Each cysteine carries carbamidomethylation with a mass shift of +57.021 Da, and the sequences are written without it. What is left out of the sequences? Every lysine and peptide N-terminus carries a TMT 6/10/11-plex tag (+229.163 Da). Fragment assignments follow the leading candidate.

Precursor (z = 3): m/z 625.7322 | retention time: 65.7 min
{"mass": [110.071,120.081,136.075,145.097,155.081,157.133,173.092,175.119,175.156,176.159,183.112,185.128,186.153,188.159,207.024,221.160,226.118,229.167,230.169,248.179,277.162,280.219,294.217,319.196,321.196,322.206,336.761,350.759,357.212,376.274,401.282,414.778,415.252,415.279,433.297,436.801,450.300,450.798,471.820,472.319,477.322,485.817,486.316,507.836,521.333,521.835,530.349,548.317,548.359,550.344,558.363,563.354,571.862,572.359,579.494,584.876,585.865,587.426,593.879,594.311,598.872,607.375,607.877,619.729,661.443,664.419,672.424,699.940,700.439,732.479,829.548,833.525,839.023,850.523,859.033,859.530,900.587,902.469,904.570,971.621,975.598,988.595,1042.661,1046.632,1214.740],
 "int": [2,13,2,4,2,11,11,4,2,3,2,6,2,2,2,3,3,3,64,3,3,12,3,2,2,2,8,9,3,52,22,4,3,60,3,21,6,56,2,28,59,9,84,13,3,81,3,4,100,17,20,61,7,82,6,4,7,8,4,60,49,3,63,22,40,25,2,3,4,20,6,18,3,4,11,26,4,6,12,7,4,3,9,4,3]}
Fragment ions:
- 548.36: y3
- 486.32: b5^2
- 572.36: b7^2
- 521.84: b6^2
- 230.17: tag ion
- 607.88: b8^2
- 563.35: b7-H2O^2
- 415.28: b3^2
- 477.32: y2
- 450.80: b4^2
- 376.27: y1
- 598.87: b8-H2O^2
- 661.44: y4
- 664.42: b9^2
- 619.73: precursor-H2O^3
- 732.48: y5
- 833.53: y6
- 904.57: y7
- 157.13: int AL-CO
- 173.09: int AT
- 350.76: b2^2
- 1042.66: b6
- 587.43: b1
- 971.62: b5
- 829.55: b3
- 185.13: int AL
- 900.59: b4
- 700.44: b10^2 13C
- 975.60: y8
- 145.10: int AT-CO
- 1046.63: y9
- 699.94: b10^2
- 294.22: b1^2
- 1214.74: b8
- 530.35: y3-H2O
- 357.21: int ATAL
- 155.08: int AT-H2O
Leading candidate: KLEAAATALATK
Certainty: 99%
Other candidates: -
Error: -3.3 ppm; Matched intensity: 74%; Backbone bonds with an ion: 11 of 11; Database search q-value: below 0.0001; Species: Mus musculus; Precursor neutral mass: 1874.175 Da; Stretches of unproven order: none

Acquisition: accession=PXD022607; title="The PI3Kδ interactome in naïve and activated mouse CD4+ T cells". This one is from Mus musculus. Streptavidin pull-down of p110δ-AviTag or control from lysates; in-gel trypsin digestion; TMT10plex labelling; high-pH reversed-phase fractionation; nLC-MS/MS on Q Exactive Plus with HCD. Conditions of this sample: material: CD4+ T cell blasts; extract: streptavidin affinity purification; mixed: p110δ-AviTag vs control pull-down, unstimulated vs TCR-stimulated. The digest was prepared with trypsin. Acquisition details: instrument Q Exactive Plus, fragmentation HCD.